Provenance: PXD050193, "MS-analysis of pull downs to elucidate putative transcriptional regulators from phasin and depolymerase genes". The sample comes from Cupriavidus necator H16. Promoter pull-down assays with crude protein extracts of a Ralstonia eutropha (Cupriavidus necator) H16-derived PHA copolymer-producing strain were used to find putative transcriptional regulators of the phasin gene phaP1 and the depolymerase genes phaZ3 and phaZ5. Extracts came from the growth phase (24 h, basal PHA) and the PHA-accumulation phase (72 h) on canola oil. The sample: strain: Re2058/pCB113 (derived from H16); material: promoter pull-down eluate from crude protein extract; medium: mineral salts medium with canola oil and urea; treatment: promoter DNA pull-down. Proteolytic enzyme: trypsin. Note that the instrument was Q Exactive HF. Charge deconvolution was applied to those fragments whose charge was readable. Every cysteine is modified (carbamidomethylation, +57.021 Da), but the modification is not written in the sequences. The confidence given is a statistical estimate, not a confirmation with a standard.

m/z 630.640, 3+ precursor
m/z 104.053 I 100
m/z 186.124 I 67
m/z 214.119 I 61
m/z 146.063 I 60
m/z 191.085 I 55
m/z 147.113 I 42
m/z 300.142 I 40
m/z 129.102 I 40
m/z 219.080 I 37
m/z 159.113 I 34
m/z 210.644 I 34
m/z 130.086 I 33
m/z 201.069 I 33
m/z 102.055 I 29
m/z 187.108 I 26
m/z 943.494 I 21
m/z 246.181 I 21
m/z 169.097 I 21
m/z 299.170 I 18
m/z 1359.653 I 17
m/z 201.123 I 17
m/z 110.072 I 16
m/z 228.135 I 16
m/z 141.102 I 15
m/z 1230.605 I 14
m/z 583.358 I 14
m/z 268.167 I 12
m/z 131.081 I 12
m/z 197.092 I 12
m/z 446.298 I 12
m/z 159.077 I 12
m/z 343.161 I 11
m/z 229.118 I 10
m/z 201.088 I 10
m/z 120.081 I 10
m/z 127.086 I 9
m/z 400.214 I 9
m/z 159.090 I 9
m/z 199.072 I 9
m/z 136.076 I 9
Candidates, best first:
#1 MSVNVESAESSWHTVVK (confident, 99%)
Mods: none | Chemical formula: C81H128N22O28S | Theoretical neutral mass: 1888.8989 Da | Source protein: Potassium binding protein Kbp (lysM, Q0KCT9) | Location: 104-120 | Precursor neutral mass: 1888.898 Da | Order taken from the database: M1-S2, V3-V5, S7-E9, S10-W12, T14-V15
What each peak is: y1 (147.11) | y2 (246.18) | y4 (446.30) | y5 (583.36) | y8 (943.49) | y11 (1230.61) | y12 (1359.65) | b2 (219.08) | y1-H2O (129.10) | y1-NH3 (130.09) | b2-H2O (201.07) | a2 (191.09) | internal SA-CO (131.08) | internal SA (159.08) | internal SV-CO (159.11) | internal SV-H2O (169.10) | internal VN-CO (186.12) | internal SV (187.11) | internal AE (201.09) | internal TV (201.12) | internal VN (214.12) | internal VE (229.12) | internal NVE (343.16) | imm E (102.06) | imm M (104.05) | imm H (110.07) | imm W (159.09)